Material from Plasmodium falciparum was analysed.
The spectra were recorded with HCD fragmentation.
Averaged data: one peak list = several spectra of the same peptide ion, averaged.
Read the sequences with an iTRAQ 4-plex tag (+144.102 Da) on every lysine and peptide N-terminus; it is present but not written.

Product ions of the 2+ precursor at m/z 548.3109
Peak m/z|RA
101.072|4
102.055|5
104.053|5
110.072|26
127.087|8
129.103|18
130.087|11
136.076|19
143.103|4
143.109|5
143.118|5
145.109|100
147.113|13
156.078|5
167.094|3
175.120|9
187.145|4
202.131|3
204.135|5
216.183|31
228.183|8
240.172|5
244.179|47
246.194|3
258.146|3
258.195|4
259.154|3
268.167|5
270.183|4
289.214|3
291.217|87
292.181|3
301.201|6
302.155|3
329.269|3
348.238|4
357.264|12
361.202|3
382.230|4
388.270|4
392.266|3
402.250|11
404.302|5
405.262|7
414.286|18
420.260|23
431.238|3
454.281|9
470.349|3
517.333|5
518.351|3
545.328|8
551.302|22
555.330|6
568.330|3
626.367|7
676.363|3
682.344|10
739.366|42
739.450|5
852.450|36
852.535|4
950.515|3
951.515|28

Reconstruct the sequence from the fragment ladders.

The precursor is at m/z 548.3109, its charge is 2+, and its neutral mass is 1094.607 Da.

y-ion ladder, read starting at the C-terminus, from H2O plus a proton (19.018):
y1 291.217: +272.199 = K(+144.10)
y2 420.260: +129.043 = E
y3 551.302: +131.042 = M
y4 682.344: +131.042 = M
y5 739.366: +57.022 = G
y6 852.450: +113.084 = L/I
Gap from the last y ion to MH+: 243.16 = V with the terminal +144.10

From a start of one proton (1.007), the b ions read from the N-terminal end:
b1 244.179: +243.172 = V with the terminal +144.10
b2 357.264: +113.085 = L/I
b3 414.286: +57.022 = G
b4 545.328: +131.042 = M
b5 676.363: +131.035 = M
From the final b ion to the whole peptide (MH+ minus water): 401.24 = possibly E + K(+144.10)

Record: peptide VIGMMEK, matched; mass 1094.607 Da, calculated. Note that the steps do not separate L from I.

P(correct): 99%
Matched peaks: 102.06 E immonium, 104.05 M immonium, 145.11 tag ion, 216.18 a1, 244.18 b1, 291.22 y1, 302.16 int IGM, 329.27 a2, 357.26 b2, 402.25 y2-H2O, 414.29 b3, 420.26 y2, 517.33 a4, 545.33 b4, 551.30 y3, 676.36 b5, 682.34 y4, 739.37 y5, 852.45 y6